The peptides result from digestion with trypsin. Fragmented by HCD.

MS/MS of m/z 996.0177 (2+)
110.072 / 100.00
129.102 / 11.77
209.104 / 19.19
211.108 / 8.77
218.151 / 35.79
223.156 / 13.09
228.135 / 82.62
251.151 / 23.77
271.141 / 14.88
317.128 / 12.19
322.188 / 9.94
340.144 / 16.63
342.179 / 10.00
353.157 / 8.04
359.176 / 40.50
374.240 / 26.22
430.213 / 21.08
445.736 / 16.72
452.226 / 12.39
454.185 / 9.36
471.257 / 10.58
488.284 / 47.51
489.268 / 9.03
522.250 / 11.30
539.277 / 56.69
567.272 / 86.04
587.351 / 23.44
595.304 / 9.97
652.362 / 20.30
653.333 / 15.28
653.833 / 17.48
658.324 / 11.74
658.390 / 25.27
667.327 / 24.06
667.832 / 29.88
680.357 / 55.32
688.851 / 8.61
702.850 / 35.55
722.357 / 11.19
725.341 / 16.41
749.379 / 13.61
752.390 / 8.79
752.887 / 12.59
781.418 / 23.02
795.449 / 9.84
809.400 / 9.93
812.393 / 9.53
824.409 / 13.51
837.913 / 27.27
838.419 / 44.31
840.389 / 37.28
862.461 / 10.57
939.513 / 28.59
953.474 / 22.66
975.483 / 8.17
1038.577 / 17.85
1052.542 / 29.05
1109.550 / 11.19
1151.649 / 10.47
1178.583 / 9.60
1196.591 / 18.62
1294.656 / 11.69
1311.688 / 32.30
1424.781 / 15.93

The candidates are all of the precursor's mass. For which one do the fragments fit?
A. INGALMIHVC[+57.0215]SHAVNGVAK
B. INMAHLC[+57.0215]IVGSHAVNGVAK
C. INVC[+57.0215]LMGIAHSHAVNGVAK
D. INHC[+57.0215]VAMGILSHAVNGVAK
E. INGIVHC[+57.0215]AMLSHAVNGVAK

INMAHLC[+57.0215]IVGSHAVNGVAK, option B. Matched b and y ions per candidate: 14 for A, 26 for B, 14 for C, 14 for D and 14 for E.

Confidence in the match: 0.99
Assigned peaks: 110.072 imm H, 129.102 y1-H2O+, 209.104 AH internal, 211.108 b2-NH3+, 218.151 y2+, 223.156 HL-CO internal, 228.135 b2+, 251.151 HL internal, 271.141 VNG internal, 317.128 NMA internal, 322.188 AHL internal, 340.144 MAH internal, 342.179 AVNG internal, 353.157 GSHA internal, 359.176 b3+, 374.240 y4+, 430.213 b4+, 454.185 NMAH internal, 471.257 y5-NH3+, 488.284 y5+, 539.277 a5+, 567.272 b5+, 587.351 y6+, 652.362 a6+, 658.324 b12-H2O++, 658.390 y7+, 667.327 b12++, 667.832 b12++ 13C, 680.357 b6+, 702.850 b13++, 752.390 b14++, 752.887 b14++ 13C, 781.418 y15++, 795.449 y8+, 809.400 b15++, 812.393 a7+, 837.913 b16++, 838.419 b16++ 13C, 840.389 b7+, 939.513 y10+, 953.474 b8+, 1038.577 y11+, 1052.542 b9+, 1151.649 y12+, 1178.583 b11-H2O+, 1196.591 b11+, 1294.656 y13-NH3+, 1311.688 y13+, 1424.781 y14+